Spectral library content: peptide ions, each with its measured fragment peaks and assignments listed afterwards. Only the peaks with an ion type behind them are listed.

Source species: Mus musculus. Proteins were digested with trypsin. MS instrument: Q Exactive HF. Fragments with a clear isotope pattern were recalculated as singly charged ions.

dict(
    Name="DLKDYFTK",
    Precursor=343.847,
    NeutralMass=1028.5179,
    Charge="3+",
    ions={147.113: (55, "y1"), 201.123: (100, "a2"), 229.118: (4, "b2"), 230.150: (20, "y2-H2O"), 248.161: (67, "y2"), 377.217: (5, "y3-H2O"), 392.697: (6, "y6-NH3++"), 395.229: (35, "y3"), 401.210: (15, "y6++"), 454.231: (6, "b4-H2O"), 472.240: (32, "b4"), 558.293: (10, "y4"), 607.311: (7, "a5"), 635.304: (7, "b5"), 673.321: (15, "y5")}
)
Probability: 99%

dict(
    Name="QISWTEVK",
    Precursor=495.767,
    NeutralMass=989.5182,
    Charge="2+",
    ions={147.113: (23, "y1"), 159.092: (25, "W immonium"), 201.123: (3, "internal IS"), 213.087: (2, "internal TE-H2O"), 214.155: (51, "a2"), 224.139: (13, "b2-H2O"), 225.123: (5, "b2-NH3"), 228.171: (2, "y2-H2O"), 231.097: (11, "internal TE"), 242.150: (9, "b2"), 246.124: (17, "internal SW-CO"), 246.181: (44, "y2"), 274.119: (19, "internal SW"), 311.171: (3, "b3-H2O"), 312.156: (8, "b3-NH3"), 323.166: (3, "y5-NH3++"), 331.679: (2, "y5++"), 357.157: (3, "internal SWT-H2O"), 357.215: (10, "y3-H2O"), 375.166: (2, "internal SWT"), 375.223: (11, "y3"), 476.272: (76, "y4"), 504.209: (9, "internal SWTE"), 598.296: (3, "b5-H2O"), 662.351: (29, "y5"), 727.341: (34, "b6-H2O"), 731.378: (4, "y6-H2O"), 749.383: (100, "y6"), 826.414: (3, "b7-H2O"), 862.467: (3, "y7")}
)
Probability: 99%

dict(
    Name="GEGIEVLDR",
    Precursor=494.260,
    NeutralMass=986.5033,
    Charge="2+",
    ions={158.093: (4, "y1-NH3"), 159.076: (8, "a2"), 175.119: (76, "y1"), 187.071: (32, "b2"), 216.098: (4, "a3"), 244.093: (19, "b3"), 290.146: (15, "y2"), 339.165: (4, "b4-H2O"), 403.230: (38, "y3"), 502.298: (61, "y4"), 613.329: (11, "y5-H2O"), 631.341: (100, "y5"), 801.447: (75, "y7")}
)
Probability: 99%

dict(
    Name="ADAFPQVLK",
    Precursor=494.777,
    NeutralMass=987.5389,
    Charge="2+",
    ions={147.113: (10, "y1"), 159.076: (10, "a2"), 187.071: (31, "b2"), 191.118: (10, "internal AF-CO"), 219.112: (1, "internal AF"), 226.118: (20, "internal PQ"), 242.186: (1, "y2-H2O"), 258.108: (29, "b3"), 260.197: (3, "y2"), 292.690: (2, "y5++"), 325.187: (30, "internal PQV"), 359.264: (10, "y3"), 438.271: (10, "internal PQVL"), 584.376: (100, "y5"), 731.445: (26, "y6"), 802.483: (25, "y7"), 917.511: (2, "y8")}
)
Probability: 99%

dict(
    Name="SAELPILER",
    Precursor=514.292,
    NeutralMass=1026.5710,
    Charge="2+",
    ions={159.076: (24, "b2"), 175.119: (7, "y1"), 183.149: (2, "internal LP-CO"), 199.180: (22, "internal IL-CO"), 211.144: (3, "internal LP"), 215.139: (3, "internal EL-CO"), 227.175: (12, "internal IL"), 243.134: (3, "internal EL"), 260.124: (1, "a3"), 288.119: (31, "b3"), 304.160: (1, "y2"), 401.202: (1, "b4"), 417.246: (3, "y3"), 530.330: (2, "y4"), 627.382: (100, "y5"), 740.466: (13, "y6"), 851.493: (1, "y7-H2O"), 869.508: (15, "y7")}
)
Probability: 99%